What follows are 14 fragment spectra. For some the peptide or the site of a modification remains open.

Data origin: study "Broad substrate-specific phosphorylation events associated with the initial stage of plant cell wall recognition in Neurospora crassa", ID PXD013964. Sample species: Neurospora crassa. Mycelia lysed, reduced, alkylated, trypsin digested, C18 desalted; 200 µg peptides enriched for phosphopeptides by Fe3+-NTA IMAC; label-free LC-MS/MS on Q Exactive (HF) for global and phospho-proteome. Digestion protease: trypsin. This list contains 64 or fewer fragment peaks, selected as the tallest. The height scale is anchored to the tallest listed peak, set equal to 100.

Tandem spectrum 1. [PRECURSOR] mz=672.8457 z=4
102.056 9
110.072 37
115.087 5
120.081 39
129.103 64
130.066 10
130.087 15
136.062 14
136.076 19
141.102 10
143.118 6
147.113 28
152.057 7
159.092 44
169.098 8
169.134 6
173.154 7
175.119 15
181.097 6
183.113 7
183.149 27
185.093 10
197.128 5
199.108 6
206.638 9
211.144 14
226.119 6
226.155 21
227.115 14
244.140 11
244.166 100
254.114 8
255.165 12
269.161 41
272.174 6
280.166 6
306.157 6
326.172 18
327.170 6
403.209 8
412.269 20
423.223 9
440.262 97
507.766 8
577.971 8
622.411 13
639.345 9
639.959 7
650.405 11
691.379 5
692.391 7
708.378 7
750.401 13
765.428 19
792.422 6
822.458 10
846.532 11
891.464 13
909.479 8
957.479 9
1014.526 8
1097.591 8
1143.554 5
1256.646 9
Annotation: 147.113 -> y1, 244.166 -> y2, 1097.591 -> y10, 750.401 -> y14^2, 244.140 -> b2, 440.262 -> b4, 269.161 -> b5^2, 650.405 -> b6, 765.428 -> b7, 822.458 -> b8, 909.479 -> b9, 129.103 -> y1-H2O, 130.087 -> y1-NH3, 226.155 -> y2-H2O, 227.115 -> b2-NH3, 403.209 -> b8-NH3^2, 891.464 -> b9-H2O, 412.269 -> a4, 141.102 -> internal PA-CO, 169.098 -> internal PA, 169.134 -> internal PV-CO, 181.097 -> internal PT-H2O, 183.149 -> internal PI-CO, 197.128 -> internal PV, 199.108 -> internal PT, 211.144 -> internal PI, 306.157 -> internal PAH, 326.172 -> internal PID, 110.072 -> Imm-H, 159.092 -> Imm-W
Likeliest peptide: SRPVPIDGSVT(+79.97)PPAHPTADGLWIPK
Probability: 0.85
Not ruled out: other (0.15)

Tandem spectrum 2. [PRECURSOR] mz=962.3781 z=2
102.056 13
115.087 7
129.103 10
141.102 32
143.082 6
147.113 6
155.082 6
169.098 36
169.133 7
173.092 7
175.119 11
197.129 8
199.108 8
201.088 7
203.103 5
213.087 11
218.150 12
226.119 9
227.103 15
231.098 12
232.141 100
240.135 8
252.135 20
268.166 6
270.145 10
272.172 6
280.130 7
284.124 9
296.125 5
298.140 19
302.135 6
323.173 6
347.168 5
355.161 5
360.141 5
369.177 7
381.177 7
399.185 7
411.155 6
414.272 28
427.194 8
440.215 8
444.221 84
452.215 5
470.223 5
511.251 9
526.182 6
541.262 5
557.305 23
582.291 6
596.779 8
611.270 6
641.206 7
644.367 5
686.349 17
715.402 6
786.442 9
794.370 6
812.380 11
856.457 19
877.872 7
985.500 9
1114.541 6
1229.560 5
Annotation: 175.119 -> y1, 232.141 -> y2, 347.168 -> y3, 444.221 -> y4, 557.305 -> y5, 686.349 -> y6, 856.457 -> y8, 985.500 -> y9, 1114.541 -> y10, 1229.560 -> y11, 169.098 -> b2, 298.140 -> b3, 427.194 -> y4-NH3, 877.872 -> y16-H3PO4^2, 280.130 -> b3-H2O, 141.102 -> a2, 270.145 -> a3, 199.108 -> internal PE-CO, 213.087 -> internal PD, 227.103 -> internal PE, 102.056 -> Imm-E
Likeliest peptide: APES(+79.97)DDDEEGIEIPDGR
Probability: 0.99

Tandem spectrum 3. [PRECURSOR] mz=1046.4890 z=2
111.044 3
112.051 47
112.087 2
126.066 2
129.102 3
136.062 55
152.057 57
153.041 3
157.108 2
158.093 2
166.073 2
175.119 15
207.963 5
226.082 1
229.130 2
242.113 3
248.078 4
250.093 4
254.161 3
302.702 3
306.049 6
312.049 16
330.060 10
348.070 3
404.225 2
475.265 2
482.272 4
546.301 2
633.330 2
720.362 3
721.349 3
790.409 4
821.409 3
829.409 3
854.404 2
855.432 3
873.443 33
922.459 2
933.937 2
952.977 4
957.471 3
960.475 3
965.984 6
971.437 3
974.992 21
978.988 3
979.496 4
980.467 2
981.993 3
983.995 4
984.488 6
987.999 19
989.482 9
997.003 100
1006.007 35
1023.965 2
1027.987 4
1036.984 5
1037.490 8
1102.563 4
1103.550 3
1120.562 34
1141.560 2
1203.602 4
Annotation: 175.119 -> y1, 404.225 -> y4, 475.265 -> y5, 546.301 -> y6, 633.330 -> y7, 720.362 -> y8, 821.409 -> y9, 922.459 -> y10, 1120.562 -> y12, 790.409 -> b8, 157.108 -> y1-H2O, 158.093 -> y1-NH3, 229.130 -> y2-NH3, 1102.563 -> y12-H2O, 1103.550 -> y12-NH3, 1203.602 -> y13-H3PO4, 873.443 -> b9-H3PO4, 997.003 -> p-H3PO4^2, 1036.984 -> p-H2O^2, 1037.490 -> p-NH3^2, 112.087 -> Imm-R-NH3
Likeliest peptide: TSTTGVSRT(+79.97)PTTTSSAASAAR selected as M+1
Probability: 0.98

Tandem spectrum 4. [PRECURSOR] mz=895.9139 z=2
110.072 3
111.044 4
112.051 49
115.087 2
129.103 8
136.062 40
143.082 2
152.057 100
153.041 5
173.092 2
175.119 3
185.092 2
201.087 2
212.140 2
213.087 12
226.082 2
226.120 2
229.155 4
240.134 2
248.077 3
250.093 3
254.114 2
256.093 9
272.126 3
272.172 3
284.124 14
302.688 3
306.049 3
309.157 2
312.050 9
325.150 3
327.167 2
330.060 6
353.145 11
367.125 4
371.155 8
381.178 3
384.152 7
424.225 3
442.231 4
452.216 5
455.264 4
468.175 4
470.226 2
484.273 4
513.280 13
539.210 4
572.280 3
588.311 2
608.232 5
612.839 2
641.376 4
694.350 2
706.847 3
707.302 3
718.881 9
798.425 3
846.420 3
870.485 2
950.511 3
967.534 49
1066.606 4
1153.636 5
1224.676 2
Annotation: 175.119 -> y1, 272.172 -> y2, 513.280 -> y5, 641.376 -> y6, 870.485 -> y8, 967.534 -> y9, 484.273 -> y9^2, 1066.606 -> y10, 1153.636 -> y11, 1224.676 -> y12, 612.839 -> y12^2, 718.881 -> y14^2, 950.511 -> y9-NH3, 256.093 -> b3-H3PO4, 353.145 -> b4-H3PO4, 468.175 -> b5-H3PO4, 539.210 -> b6-H3PO4, 846.420 -> p-H3PO4^2, 284.124 -> internal PDA, 309.157 -> internal PTQ-H2O, 327.167 -> internal PTQ, 371.155 -> internal PDAS, 455.264 -> internal PTQK, 470.226 -> internal PDASV
Likeliest peptide: T(+79.97)GDPDASVPTQKPSGPR selected as M+1
Probability: 0.99

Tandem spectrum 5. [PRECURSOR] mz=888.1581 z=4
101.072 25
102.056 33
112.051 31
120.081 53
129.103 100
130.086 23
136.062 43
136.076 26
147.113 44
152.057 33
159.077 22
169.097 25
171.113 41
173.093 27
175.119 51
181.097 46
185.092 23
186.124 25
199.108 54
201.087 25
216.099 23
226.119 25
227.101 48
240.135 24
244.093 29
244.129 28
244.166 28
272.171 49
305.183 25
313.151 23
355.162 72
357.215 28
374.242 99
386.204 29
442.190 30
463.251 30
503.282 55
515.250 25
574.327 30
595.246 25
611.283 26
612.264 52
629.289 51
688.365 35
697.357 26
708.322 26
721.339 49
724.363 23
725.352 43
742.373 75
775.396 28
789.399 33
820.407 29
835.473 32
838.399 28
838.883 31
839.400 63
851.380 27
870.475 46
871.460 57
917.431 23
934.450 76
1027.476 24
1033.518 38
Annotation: 147.113 -> y1, 305.183 -> y3, 463.251 -> y5, 721.339 -> y7, 820.407 -> y8, 934.450 -> y9, 1033.518 -> y10, 201.087 -> b2, 917.431 -> b8, 129.103 -> y1-H2O, 130.086 -> y1-NH3, 1027.476 -> b9-H2O, 851.380 -> b15-H2O^2, 173.093 -> a2, 101.072 -> Imm-Q, 102.056 -> Imm-E
Likeliest peptide: AEDDKTEKQPT(+79.97)PTPTPEQPTNEVNVEESASAK selected as M+2
Probability: 0.35
Not ruled out: AEDDKT(+79.97)EKQPTPTPTPEQPTNEVNVEESASAK selected as M+2 (0.25); AEDDKTEKQPTPT(+79.97)PTPEQPTNEVNVEESASAK selected as M+2 (0.20); AEDDKTEKQPTPTPT(+79.97)PEQPTNEVNVEESASAK selected as M+2 (0.10)

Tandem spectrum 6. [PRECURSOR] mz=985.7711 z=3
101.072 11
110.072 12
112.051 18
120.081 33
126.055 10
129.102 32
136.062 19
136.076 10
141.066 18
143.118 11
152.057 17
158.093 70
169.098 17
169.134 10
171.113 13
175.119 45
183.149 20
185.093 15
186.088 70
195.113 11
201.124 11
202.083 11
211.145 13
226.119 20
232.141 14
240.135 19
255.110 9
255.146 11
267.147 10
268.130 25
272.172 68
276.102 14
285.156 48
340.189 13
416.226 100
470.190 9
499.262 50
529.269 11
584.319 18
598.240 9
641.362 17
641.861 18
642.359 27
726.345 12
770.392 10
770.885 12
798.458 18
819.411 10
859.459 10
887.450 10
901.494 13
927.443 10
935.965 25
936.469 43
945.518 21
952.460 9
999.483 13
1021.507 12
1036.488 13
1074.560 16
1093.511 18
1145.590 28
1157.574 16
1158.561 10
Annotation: 175.119 -> y1, 232.141 -> y2, 416.226 -> y4, 186.088 -> b2, 285.156 -> b3, 499.262 -> y5-H3PO4, 1157.574 -> y13-H3PO4, 1021.507 -> y21-H3PO4^2, 267.147 -> b3-H2O, 268.130 -> b3-NH3, 158.093 -> a2, 202.083 -> internal GSG, 340.189 -> internal PIE, 120.081 -> Imm-F
Likeliest peptide: NAVDNGEDPIEAFNNVGSGSGANKT(+79.97)PSGR selected as M+1
Probability: 0.85
Not ruled out: other (0.15)

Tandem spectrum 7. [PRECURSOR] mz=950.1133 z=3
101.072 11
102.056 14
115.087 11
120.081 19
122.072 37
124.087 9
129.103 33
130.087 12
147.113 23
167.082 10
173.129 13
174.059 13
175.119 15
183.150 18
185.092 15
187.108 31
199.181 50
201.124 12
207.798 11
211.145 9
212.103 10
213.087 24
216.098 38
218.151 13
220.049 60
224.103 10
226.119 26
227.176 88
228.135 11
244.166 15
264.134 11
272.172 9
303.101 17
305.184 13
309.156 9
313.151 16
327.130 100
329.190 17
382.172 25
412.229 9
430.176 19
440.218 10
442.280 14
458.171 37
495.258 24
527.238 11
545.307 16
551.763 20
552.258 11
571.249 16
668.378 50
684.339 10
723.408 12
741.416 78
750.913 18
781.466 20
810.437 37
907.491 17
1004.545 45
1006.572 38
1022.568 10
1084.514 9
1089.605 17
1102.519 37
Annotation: 175.119 -> y1, 272.172 -> y2, 329.190 -> y3, 442.280 -> y4, 668.378 -> y6, 781.466 -> y7, 1006.572 -> y9, 216.098 -> b2, 1089.605 -> y10-H3PO4, 545.307 -> y10-H3PO4^2, 750.913 -> y15-H3PO4^2, 527.238 -> b5-H3PO4, 101.072 -> Imm-Q, 102.056 -> Imm-E
Likeliest peptide: SQIDT(+79.97)PSETPLPSGAVT(+79.97)PQLPELGPR selected as M+1
Probability: 0.55
Not ruled out: SQIDTPSET(+79.97)PLPSGAVT(+79.97)PQLPELGPR selected as M+1 (0.25); SQIDTPS(+79.97)ETPLPSGAVT(+79.97)PQLPELGPR selected as M+1 (0.10); other (0.10)

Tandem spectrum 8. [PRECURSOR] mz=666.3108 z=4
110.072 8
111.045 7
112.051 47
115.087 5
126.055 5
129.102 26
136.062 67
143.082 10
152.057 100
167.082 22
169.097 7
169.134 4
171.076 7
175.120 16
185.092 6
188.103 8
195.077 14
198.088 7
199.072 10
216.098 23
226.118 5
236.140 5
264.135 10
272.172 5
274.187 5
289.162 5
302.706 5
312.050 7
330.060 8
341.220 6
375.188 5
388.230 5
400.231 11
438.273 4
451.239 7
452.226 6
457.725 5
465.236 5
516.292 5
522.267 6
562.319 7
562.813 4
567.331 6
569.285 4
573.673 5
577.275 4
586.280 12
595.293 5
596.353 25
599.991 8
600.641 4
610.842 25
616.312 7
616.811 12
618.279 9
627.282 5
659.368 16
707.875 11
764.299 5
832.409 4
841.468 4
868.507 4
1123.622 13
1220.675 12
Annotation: 175.120 -> y1, 400.231 -> y3, 596.353 -> y5, 868.507 -> y8, 1123.622 -> y11, 562.319 -> y11^2, 1220.675 -> y12, 610.842 -> y12^2, 659.368 -> y13^2, 216.098 -> b2, 198.088 -> b2-H2O, 199.072 -> b2-NH3, 188.103 -> a2
Likeliest peptide: NTT(+79.97)PGNRSTAPS(+79.97)PPPSAGSKPVPQR selected as M+1
Probability: 0.40
Not ruled out: NTTPGNRS(+79.97)TAPS(+79.97)PPPSAGSKPVPQR selected as M+1 (0.10); NTTPGNRST(+79.97)APS(+79.97)PPPSAGSKPVPQR selected as M+1 (0.10); NTT(+79.97)PGNRST(+79.97)APSPPPSAGSKPVPQR selected as M+1 (0.10); other (0.30)

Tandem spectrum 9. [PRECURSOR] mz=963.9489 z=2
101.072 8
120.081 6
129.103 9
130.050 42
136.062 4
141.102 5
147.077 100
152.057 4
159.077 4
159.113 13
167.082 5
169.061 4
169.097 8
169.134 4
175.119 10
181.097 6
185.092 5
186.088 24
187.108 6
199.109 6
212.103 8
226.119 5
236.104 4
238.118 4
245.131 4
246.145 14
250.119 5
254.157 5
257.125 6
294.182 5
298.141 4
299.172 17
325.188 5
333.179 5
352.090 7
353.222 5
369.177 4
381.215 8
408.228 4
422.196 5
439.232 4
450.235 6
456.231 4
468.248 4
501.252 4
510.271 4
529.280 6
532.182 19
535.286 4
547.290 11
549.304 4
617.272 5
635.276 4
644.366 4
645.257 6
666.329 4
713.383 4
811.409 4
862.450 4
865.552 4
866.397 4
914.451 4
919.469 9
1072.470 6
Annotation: 147.077 -> y1, 246.145 -> y2, 333.179 -> y3, 644.366 -> y6, 186.088 -> b2, 299.172 -> b3, 501.252 -> b5, 130.050 -> y1-NH3, 713.383 -> y7-H3PO4, 169.061 -> b2-NH3, 914.451 -> b10-H2O, 159.077 -> internal AS, 159.113 -> internal SV-CO, 167.082 -> internal PS-H2O, 169.097 -> internal SV-H2O, 181.097 -> internal TP-H2O, 185.092 -> internal PS, 187.108 -> internal SV, 199.109 -> internal TP, 245.131 -> internal LM, 352.090 -> internal PSS(+79.97), 101.072 -> Imm-Q
Likeliest peptide: GQLMASAATTPSS(+79.97)PTISVQ
Probability: 0.45
Not ruled out: GQLMASAATT(+79.97)PSSPTISVQ (0.25); GQLMASAAT(+79.97)TPSSPTISVQ (0.05); other (0.25)

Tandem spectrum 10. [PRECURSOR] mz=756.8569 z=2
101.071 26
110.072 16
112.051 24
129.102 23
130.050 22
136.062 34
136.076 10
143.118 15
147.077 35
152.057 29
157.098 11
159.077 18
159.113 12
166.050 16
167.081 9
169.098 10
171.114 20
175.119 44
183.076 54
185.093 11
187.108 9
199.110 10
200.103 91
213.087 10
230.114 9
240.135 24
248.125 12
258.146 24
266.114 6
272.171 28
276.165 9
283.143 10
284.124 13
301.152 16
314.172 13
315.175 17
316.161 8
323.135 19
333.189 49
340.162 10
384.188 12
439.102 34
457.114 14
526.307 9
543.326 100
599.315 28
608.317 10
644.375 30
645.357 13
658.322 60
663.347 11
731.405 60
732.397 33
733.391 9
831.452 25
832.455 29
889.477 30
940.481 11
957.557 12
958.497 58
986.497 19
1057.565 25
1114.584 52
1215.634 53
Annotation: 175.119 -> y1, 276.165 -> y2, 333.189 -> y3, 543.326 -> y5, 644.375 -> y6, 731.405 -> y7, 832.455 -> y8, 889.477 -> y9, 200.103 -> b2, 301.152 -> b3, 315.175 -> y3-H2O, 316.161 -> y3-NH3, 958.497 -> y10-H3PO4, 1057.565 -> y11-H3PO4, 1114.584 -> y12-H3PO4, 1215.634 -> y13-H3PO4, 608.317 -> y13-H3PO4^2, 183.076 -> b2-NH3, 283.143 -> b3-H2O, 284.124 -> b3-NH3, 340.162 -> b4-H2O, 129.102 -> internal GV-CO, 143.118 -> internal IG-CO, 157.098 -> internal GV, 159.077 -> internal TG, 171.114 -> internal IG, 199.110 -> internal TP, 230.114 -> internal QT, 240.135 -> internal TGV-H2O, 258.146 -> internal TGV, 101.071 -> Imm-Q
Likeliest peptide: AQTGVS(+79.97)GTSTPIGTR
Probability: 0.99

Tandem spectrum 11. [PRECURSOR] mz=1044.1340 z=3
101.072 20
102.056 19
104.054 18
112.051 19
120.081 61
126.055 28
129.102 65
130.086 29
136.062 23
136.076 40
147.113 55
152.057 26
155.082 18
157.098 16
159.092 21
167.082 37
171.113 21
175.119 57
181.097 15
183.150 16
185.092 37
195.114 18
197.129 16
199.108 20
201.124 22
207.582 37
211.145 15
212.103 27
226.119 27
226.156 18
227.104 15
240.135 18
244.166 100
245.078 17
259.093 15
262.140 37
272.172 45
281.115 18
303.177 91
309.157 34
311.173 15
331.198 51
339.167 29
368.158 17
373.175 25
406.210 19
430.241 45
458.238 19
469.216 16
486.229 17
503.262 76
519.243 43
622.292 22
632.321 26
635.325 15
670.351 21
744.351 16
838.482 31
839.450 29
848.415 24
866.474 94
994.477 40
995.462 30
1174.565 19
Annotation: 147.113 -> y1, 262.140 -> y2, 519.243 -> y5, 632.321 -> y6, 848.415 -> y8, 1174.565 -> y11, 670.351 -> b6, 866.474 -> b8, 129.102 -> y1-H2O, 130.086 -> y1-NH3, 373.175 -> y3-H2O, 744.351 -> y7-NH3, 622.292 -> y12-H3PO4^2, 838.482 -> a8, 101.072 -> Imm-Q, 102.056 -> Imm-E, 104.054 -> Imm-M
Likeliest peptide: SSERPLPVPSATESSMMS(+79.97)PTQSELGAEDK selected as M+2
Probability: 0.70
Not ruled out: SSERPLPVPS(+79.97)ATESSMMSPTQSELGAEDK selected as M+2 (0.05); other (0.25)

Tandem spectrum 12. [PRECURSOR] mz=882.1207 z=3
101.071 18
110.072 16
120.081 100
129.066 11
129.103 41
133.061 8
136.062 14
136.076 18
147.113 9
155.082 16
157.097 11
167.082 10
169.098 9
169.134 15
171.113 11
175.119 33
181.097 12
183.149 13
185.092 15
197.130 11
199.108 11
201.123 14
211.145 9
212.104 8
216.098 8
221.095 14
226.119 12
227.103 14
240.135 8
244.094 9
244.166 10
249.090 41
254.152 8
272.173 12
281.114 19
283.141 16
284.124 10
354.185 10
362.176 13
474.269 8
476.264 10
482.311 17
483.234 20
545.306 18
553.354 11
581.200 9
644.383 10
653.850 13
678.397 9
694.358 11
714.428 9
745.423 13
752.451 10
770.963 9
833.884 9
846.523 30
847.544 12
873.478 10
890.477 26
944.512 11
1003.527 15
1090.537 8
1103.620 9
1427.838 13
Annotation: 175.119 -> y1, 272.173 -> y2, 482.311 -> y4, 553.354 -> y5, 944.512 -> y8, 249.090 -> b2, 362.176 -> b3, 846.523 -> y8-H3PO4, 1103.620 -> y10-H3PO4, 1427.838 -> y13-H3PO4, 714.428 -> y13-H3PO4^2, 770.963 -> y14-H3PO4^2, 185.092 -> b2-CH4SO, 221.095 -> a2, 101.071 -> Imm-Q
Likeliest peptide: M(+15.99)TLSVDNIDLPVKQEPLT(+79.97)APLPR selected as M+1
Probability: 0.90

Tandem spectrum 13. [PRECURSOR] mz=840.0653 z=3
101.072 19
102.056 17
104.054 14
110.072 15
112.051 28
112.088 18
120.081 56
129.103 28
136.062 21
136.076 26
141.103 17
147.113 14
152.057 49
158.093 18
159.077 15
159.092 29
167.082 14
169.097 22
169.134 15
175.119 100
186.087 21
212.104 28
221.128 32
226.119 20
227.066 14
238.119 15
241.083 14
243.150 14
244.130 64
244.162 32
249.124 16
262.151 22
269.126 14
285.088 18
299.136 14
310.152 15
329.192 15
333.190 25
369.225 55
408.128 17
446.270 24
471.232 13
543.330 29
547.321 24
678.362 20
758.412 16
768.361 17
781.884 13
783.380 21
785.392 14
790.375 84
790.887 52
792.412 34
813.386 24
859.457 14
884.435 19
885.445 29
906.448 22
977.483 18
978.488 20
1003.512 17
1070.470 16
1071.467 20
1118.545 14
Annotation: 175.119 -> y1, 446.270 -> y4, 543.330 -> y5, 758.412 -> y8, 859.457 -> y9, 1003.512 -> y11, 1118.545 -> y12, 1070.470 -> b11, 158.093 -> y1-NH3, 104.054 -> Imm-M, 112.088 -> Imm-R-NH3, 1071.467 -> b11 isotope
Likeliest peptide: S(+79.97)TTGASTTLIGTPMN(+0.98)GSTGGTPSLAR selected as M+1
Probability: 0.30
Not ruled out: S(+79.97)TTGASTTLIGTPMNGSTGGTPSLAR selected as M+2 (0.25); STTGAS(+79.97)TTLIGTPMNGSTGGTPSLAR selected as M+2 (0.05); ST(+79.97)TGASTTLIGTPMNGSTGGTPSLAR selected as M+2 (0.05); other (0.35)

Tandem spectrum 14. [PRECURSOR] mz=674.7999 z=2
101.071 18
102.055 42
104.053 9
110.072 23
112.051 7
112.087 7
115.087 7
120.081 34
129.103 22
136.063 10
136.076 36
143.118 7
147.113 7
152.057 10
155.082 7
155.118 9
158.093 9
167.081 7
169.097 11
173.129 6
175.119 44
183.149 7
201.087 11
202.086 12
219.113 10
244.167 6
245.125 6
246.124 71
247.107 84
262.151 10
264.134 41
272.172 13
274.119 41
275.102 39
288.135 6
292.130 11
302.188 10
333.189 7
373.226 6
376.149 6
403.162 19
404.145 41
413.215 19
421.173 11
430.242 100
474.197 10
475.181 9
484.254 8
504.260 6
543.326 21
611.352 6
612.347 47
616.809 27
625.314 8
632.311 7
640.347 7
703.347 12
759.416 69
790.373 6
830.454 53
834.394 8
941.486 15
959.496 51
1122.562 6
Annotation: 175.119 -> y1, 262.151 -> y2, 333.189 -> y3, 430.242 -> y4, 543.326 -> y5, 292.130 -> b2, 421.173 -> b3, 158.093 -> y1-NH3, 245.125 -> y2-NH3, 413.215 -> y4-NH3, 612.347 -> y6-H3PO4, 759.416 -> y7-H3PO4, 830.454 -> y8-H3PO4, 959.496 -> y9-H3PO4, 1122.562 -> y10-H3PO4, 274.119 -> b2-H2O, 275.102 -> b2-NH3, 403.162 -> b3-H2O, 404.145 -> b3-NH3, 474.197 -> b4-H2O, 475.181 -> b4-NH3, 101.071 -> a1, 264.134 -> a2, 169.097 -> internal PA, 201.087 -> internal EA, 219.113 -> internal AF, 102.055 -> Imm-E, 112.087 -> Imm-R-NH3, 120.081 -> Imm-F, 136.076 -> Imm-Y
Likeliest peptide: QYEAFS(+79.97)LPASR
Probability: 0.99